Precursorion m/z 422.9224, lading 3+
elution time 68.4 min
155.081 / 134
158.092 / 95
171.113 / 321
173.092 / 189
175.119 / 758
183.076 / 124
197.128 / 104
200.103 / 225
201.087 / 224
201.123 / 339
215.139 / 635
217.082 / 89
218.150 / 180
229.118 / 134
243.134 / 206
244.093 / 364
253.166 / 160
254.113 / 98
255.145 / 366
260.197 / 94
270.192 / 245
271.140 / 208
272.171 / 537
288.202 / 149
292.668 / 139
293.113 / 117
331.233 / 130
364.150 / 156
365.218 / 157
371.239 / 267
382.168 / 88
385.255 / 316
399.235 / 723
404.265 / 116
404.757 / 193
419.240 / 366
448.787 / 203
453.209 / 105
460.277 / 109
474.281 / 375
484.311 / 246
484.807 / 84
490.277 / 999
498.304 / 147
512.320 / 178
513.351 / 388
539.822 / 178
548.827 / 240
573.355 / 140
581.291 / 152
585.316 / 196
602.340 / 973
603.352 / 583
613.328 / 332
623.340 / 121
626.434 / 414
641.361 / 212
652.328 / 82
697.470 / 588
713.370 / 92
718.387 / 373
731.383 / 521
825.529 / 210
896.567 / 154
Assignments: 158.092: y1-NH3 | 171.113: b2 | 175.119: y1 | 255.145: y2-NH3 | 271.140: internal AAQ | 272.171: y2 | 385.255: y3 | 404.757: y7-NH3^2+ | 448.787: y8^2+ | 513.351: y4 | 539.822: y10-H2O^2+ | 548.827: y10^2+ | 626.434: y5 | 697.470: y6 | 825.529: y7 | 896.567: y8
Best match: AVEAAQALKLPR (very high, 99%)
Modified residues: none; Formula: C56H99N17O16; Monoisotopic mass: 1265.7456 Da; Share of listed intensity explained: 30%; Bond coverage: 9 of 11; Protein's organism: Ruegeria pomeroyi
Apparently also in the isolation window: LRELEYEALK [z=3] - 260.197: y2 | 270.192: b2 | 331.233: y3 | 399.235: b3 | 460.277: y4 | 512.320: b4 | 623.340: y5 | 641.361: b5

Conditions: The study's record names Alteromonas macleodii and Ruegeria pomeroyi DSS-3. Recorded for this sample: strain: DSS-3; material: cells; medium: acetate. Proteins were proteolysed with trypsin. Which instrument? Orbitrap Fusion.